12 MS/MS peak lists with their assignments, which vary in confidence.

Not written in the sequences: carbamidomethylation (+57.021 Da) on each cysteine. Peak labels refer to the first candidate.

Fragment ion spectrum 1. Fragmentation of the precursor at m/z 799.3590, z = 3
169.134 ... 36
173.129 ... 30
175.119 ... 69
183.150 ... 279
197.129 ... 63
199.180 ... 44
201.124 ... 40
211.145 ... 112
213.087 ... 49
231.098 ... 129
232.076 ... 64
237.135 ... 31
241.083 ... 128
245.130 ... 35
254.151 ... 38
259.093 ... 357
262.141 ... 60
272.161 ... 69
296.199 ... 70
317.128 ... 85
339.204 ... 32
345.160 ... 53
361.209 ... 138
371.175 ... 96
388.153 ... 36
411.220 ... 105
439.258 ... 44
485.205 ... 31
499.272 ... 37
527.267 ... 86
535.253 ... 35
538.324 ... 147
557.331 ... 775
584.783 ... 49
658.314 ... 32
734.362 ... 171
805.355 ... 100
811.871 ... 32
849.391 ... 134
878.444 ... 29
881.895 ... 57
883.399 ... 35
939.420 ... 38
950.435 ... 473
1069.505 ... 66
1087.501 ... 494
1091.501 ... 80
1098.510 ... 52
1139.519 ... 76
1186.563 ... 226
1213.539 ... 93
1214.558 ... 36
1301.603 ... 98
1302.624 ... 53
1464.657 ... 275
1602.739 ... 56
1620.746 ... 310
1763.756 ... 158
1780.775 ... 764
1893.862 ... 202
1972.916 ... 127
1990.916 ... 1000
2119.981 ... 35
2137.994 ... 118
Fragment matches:
mz,ion
175.119,y1
734.362,y6
849.391,y7
950.435,y8
1087.501,y9
1186.563,y10
1301.603,y11
1464.657,y12
1620.746,y14
1780.775,y15
1893.862,y16
1990.916,y17
2137.994,y18
1069.505,y18++
259.093,b2
535.253,y9-H2O++
584.783,y10-H2O++
1602.739,y14-H2O
1763.756,y15-NH3
881.895,y15-H2O++
1972.916,y17-H2O
2119.981,y18-H2O
241.083,b2-H2O
388.153,b3-H2O
485.205,b4-H2O
231.098,a2
183.150,internal PI-CO
211.145,internal PI
237.135,internal VH
245.130,internal FP
317.128,internal CGV
371.175,internal PIC
527.267,internal PICGV
Top candidate: EEFPICGVYDVHTDSCVNVR
Match confidence: 99%

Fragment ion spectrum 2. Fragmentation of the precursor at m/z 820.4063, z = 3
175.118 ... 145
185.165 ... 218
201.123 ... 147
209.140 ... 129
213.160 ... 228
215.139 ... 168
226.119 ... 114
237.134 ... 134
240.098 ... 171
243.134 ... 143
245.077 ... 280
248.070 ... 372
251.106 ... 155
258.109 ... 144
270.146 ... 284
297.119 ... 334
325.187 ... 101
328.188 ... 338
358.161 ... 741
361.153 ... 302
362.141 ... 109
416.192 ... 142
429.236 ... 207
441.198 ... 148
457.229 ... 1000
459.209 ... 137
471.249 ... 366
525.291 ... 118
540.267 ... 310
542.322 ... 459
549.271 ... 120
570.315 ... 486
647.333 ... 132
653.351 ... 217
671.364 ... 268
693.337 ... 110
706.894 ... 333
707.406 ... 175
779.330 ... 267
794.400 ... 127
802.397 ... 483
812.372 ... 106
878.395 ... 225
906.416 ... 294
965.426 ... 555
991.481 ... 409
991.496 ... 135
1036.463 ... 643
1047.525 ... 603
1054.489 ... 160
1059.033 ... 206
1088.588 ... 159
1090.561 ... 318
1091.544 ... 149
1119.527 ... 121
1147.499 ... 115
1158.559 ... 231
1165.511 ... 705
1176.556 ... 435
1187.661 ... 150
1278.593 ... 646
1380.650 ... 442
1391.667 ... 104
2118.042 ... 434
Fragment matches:
mz,ion
647.333,y7
794.400,y8
1090.561,y11
693.337,b6
991.496,b9
1047.525,b19-H2O++
1119.527,b21-H2O++
Top candidate: HAINQEINAYNTPAQFGLEGSGK
Match confidence: 60%

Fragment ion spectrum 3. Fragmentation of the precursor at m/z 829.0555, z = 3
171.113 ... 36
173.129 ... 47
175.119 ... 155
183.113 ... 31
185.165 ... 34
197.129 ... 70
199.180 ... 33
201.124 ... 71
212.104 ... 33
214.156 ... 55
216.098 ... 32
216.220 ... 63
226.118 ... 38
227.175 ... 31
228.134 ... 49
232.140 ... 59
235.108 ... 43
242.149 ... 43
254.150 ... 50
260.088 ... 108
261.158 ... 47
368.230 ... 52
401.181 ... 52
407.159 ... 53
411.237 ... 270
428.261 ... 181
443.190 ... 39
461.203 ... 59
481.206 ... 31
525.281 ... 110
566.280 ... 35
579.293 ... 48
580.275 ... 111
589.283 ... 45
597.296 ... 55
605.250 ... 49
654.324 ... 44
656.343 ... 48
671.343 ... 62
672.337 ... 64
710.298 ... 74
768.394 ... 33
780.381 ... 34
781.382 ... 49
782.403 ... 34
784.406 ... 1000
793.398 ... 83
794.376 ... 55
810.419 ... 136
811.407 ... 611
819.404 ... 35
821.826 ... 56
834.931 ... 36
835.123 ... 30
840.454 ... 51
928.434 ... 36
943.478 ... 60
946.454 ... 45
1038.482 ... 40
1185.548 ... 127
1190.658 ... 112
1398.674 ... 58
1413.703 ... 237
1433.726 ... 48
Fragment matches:
mz,ion
710.298,y7
461.203,b5
671.343,b7
946.454,b9
260.088,y3-H2O
443.190,b5-H2O
Top candidate: TSGTNPLFQNATTTVQNPTFSGDS
Match confidence: 60%

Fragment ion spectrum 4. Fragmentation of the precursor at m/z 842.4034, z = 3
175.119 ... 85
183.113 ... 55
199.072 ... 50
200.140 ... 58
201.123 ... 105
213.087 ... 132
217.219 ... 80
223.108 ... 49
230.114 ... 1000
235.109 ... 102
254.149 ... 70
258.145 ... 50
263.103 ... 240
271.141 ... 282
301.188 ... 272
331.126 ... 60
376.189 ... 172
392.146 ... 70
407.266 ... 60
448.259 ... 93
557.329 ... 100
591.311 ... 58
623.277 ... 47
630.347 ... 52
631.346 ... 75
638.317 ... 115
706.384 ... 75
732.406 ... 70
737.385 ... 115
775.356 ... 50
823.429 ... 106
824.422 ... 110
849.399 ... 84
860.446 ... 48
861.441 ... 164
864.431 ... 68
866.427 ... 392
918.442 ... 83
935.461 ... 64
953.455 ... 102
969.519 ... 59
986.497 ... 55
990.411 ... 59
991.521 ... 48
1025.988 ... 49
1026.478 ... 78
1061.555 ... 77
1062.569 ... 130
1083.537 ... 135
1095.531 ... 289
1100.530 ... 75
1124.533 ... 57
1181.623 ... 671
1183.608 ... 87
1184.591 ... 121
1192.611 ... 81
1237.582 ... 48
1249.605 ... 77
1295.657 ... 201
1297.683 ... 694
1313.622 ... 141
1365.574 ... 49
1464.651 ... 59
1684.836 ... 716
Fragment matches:
mz,ion
301.188,y3
448.259,y4
732.406,y7
861.441,y8
1061.555,y10
918.442,y16++
1025.988,y18++
263.103,b2
376.189,b3
1365.574,b11
1464.651,b12
235.109,a2
Top candidate: DFLVSQDRCEDVTVEGQVFPGK
Match confidence: 90%

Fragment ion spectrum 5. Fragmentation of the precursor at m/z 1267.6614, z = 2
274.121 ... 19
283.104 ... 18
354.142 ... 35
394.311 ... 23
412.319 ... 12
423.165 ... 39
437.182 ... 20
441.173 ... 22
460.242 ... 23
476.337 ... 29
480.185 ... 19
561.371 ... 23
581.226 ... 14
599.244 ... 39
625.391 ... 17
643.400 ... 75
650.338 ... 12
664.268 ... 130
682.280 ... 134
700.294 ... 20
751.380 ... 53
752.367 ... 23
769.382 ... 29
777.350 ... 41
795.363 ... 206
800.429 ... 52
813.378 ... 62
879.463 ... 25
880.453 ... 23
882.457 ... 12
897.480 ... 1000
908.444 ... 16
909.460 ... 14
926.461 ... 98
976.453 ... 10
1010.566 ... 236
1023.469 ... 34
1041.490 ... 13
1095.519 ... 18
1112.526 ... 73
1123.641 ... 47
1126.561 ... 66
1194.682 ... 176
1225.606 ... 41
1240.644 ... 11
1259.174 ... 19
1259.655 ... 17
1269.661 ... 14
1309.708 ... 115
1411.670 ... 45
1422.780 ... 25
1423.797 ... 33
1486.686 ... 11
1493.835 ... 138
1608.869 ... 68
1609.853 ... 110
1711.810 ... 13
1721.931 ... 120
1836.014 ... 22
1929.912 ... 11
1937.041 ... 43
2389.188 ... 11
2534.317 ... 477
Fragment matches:
mz,ion
1493.835,y13
926.461,b9
1041.490,b10
1608.869,b15
908.444,b9-H2O
909.460,b9-NH3
1023.469,b10-H2O
2534.317,precursor
Top candidate: SQPSLREAGDLRAQVAM(ox)YLGISR
Match confidence: 60%

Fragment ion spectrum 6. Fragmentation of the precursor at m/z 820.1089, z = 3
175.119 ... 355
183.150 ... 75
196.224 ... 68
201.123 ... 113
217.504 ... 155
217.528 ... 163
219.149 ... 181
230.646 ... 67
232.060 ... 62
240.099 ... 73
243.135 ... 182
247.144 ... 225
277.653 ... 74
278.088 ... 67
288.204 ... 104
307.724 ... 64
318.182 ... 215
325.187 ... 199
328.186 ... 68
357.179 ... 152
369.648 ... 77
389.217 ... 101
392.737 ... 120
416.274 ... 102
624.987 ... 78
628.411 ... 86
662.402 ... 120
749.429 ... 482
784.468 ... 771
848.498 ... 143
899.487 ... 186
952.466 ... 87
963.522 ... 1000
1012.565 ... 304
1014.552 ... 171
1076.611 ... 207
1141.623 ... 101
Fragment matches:
mz,ion
175.119,y1
288.204,y2
662.402,y5
749.429,y6
848.498,y7
963.522,y8
1076.611,y9
243.135,b2
357.179,b3
328.186,internal LDV
Top candidate: LENLQALTELEQLDVSFNLLR
Match confidence: 90%

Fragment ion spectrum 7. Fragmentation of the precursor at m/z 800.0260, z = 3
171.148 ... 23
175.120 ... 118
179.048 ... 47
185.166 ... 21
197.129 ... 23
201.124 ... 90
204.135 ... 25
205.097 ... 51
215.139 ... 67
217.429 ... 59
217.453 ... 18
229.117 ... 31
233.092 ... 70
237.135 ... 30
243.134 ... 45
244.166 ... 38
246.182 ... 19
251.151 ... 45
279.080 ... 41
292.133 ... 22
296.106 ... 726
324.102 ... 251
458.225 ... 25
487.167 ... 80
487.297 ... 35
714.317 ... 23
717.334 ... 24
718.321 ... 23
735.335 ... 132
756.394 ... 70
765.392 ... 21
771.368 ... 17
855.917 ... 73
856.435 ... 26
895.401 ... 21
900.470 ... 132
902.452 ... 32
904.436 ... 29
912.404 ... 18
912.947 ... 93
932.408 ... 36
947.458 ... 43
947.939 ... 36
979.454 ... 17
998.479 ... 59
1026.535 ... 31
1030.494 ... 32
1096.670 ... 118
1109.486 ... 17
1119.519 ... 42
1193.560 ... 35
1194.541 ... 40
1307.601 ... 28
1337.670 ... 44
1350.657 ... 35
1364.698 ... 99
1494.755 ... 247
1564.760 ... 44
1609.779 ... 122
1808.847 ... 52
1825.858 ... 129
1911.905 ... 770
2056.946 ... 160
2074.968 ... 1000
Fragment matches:
mz,ion
175.120,y1
735.335,y6
1494.755,y13
1609.779,y14
855.917,y15++
912.947,y16++
1911.905,y17
2074.968,y18
1119.519,y19++
324.102,b2
487.167,b3
717.334,y6-H2O
718.321,y6-NH3
932.408,y8-NH3
1030.494,y9-H2O
1193.560,y10-H2O
1194.541,y10-NH3
904.436,y16-NH3++
947.458,y17-H2O++
947.939,y17-NH3++
2056.946,y18-H2O
296.106,a2
Top candidate: CYYSNTDAVIYVVDSSDRDR
Match confidence: 90%

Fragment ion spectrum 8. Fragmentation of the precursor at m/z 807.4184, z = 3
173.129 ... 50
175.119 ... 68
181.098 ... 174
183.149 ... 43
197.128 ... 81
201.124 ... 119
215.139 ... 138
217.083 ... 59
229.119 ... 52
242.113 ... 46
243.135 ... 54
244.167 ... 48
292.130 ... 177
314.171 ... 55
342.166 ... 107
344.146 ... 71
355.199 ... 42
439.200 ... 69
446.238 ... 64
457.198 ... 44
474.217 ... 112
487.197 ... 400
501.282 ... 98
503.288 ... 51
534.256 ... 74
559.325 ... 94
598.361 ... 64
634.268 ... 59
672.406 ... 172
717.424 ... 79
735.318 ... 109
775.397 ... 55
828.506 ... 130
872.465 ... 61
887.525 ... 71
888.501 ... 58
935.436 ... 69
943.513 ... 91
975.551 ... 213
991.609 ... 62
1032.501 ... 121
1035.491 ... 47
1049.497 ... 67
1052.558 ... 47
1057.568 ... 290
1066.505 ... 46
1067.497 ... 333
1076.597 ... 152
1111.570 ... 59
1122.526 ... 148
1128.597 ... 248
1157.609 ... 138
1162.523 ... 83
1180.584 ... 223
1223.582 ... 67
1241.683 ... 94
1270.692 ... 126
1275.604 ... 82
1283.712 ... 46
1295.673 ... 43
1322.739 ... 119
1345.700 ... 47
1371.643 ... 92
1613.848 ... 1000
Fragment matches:
mz,ion
503.288,y4
717.424,y6
887.525,y8
1345.700,y12
474.217,b5
243.135,y4-H2O++
598.361,y5-H2O
Top candidate: SASEVLANFGVNENTGLTLEQVK
Match confidence: 60%

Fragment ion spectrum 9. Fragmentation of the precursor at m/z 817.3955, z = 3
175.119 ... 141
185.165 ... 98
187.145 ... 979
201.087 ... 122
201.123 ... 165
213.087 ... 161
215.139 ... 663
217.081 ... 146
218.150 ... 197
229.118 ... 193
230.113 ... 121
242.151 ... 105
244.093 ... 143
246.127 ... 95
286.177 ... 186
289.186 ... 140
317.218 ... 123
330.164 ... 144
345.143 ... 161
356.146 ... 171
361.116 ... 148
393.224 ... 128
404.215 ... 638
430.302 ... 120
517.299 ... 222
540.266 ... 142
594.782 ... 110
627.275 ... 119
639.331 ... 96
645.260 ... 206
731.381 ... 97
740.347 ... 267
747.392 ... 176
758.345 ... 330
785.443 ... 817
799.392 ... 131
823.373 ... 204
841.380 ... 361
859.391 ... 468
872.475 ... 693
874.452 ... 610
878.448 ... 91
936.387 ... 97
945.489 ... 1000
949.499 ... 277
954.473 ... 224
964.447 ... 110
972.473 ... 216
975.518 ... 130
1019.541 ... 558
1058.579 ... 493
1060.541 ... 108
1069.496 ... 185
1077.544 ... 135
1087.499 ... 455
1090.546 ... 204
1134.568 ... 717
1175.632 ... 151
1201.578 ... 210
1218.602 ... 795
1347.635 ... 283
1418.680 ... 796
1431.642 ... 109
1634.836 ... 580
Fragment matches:
mz,ion
317.218,y3
430.302,y4
785.443,y7
393.224,y7++
872.475,y8
1019.541,y9
1134.568,y10
645.260,b6
758.345,b7
859.391,b8
972.473,b9
1087.499,b10
594.782,b11++
1431.642,b13
740.347,b7-H2O
841.380,b8-H2O
954.473,b9-H2O
1069.496,b10-H2O
286.177,internal ALT
330.164,internal TLD
345.143,internal DTQ
356.146,internal PEE
540.266,internal PEELA
639.331,internal PEELAV
Top candidate: EGSHYALTLDTQDFSPEELAVK
Match confidence: 98%

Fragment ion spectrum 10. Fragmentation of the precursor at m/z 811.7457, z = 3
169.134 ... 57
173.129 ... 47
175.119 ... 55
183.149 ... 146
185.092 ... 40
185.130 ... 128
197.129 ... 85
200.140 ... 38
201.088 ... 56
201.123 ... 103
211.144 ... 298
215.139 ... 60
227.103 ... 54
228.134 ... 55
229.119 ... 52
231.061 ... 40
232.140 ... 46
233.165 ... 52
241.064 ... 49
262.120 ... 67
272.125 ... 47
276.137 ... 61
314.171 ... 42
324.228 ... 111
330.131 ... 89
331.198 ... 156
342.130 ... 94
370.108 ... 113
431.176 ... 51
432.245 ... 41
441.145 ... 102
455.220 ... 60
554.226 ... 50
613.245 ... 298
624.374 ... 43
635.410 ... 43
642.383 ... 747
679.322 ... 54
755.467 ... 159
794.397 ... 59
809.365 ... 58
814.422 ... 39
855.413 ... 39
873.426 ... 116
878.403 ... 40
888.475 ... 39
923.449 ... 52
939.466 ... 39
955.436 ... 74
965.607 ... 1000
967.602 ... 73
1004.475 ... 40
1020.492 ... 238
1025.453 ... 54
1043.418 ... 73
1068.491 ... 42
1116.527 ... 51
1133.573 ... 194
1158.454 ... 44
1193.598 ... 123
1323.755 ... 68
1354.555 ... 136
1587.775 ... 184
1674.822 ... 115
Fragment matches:
mz,ion
873.426,y7
1020.492,y8
1133.573,y9
1587.775,y13
794.397,y13++
1674.822,y14
185.130,b2
314.171,b3
855.413,y7-H2O
1116.527,y19-NH3++
Top candidate: IAEAFNLSPDEILFCTLNTHK
Match confidence: 90%

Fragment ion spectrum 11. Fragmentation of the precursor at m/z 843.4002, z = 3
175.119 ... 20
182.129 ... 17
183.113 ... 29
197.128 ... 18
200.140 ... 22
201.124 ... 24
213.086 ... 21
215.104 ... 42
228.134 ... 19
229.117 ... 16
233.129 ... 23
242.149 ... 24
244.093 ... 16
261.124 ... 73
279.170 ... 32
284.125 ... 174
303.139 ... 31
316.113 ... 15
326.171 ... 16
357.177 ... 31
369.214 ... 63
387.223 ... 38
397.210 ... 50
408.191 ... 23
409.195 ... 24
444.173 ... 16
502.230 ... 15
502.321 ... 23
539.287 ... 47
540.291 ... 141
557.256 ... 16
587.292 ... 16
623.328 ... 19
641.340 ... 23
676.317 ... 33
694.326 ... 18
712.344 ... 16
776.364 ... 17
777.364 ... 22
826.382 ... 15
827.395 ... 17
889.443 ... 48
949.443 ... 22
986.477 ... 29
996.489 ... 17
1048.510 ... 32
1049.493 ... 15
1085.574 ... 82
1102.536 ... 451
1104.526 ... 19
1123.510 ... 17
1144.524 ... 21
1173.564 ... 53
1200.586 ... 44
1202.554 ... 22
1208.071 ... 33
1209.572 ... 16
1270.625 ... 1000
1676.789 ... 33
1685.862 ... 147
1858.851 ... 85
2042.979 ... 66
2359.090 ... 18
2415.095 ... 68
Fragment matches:
mz,ion
502.321,y4
1085.574,y9
1200.586,y10
1858.851,y16
986.477,y17++
2042.979,y18
2415.095,y22
1208.071,y22++
242.149,b3
357.177,b4
557.256,b6
Top candidate: IGADEAINDDEGKDPEELDELIK
Match confidence: 90%

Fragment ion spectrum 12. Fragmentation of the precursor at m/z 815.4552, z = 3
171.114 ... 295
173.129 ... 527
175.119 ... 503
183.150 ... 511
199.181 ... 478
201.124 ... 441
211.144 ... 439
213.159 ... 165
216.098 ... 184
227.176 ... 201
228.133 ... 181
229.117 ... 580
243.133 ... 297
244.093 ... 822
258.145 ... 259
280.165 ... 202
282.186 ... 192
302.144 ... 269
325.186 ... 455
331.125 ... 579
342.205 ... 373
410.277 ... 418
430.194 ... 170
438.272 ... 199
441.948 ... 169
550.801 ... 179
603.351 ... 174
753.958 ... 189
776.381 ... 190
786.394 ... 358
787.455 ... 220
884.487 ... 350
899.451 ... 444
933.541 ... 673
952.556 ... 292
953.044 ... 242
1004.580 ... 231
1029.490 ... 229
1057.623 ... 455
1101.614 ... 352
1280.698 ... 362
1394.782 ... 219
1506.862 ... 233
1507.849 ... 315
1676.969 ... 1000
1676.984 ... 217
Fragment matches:
mz,ion
175.119,y1
603.351,y5
1280.698,y11
1506.862,y13
1676.969,y15
952.556,y17++
1057.623,y19++
244.093,b2
331.125,b3
216.098,a2
325.186,internal PLN
342.205,internal VLE
438.272,internal PLNI
Top candidate: DQSPLNIGLLLNLEHALSVLER
Match confidence: 90%

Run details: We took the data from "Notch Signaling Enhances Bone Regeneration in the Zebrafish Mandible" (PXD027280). Organism: Danio rerio. The study asks how Notch signaling affects bone regeneration after mandibular injury in zebrafish, using pharmacological Notch inhibition and conditional transgenic Notch stimulation. Proteomics of the regenerating mandible tissue was used to examine how Notch shapes the metabolic landscape of the callus. The digesting enzyme was trypsin. Data acquired on Q Exactive HF. Charge deconvolution was applied to those fragments whose charge was readable.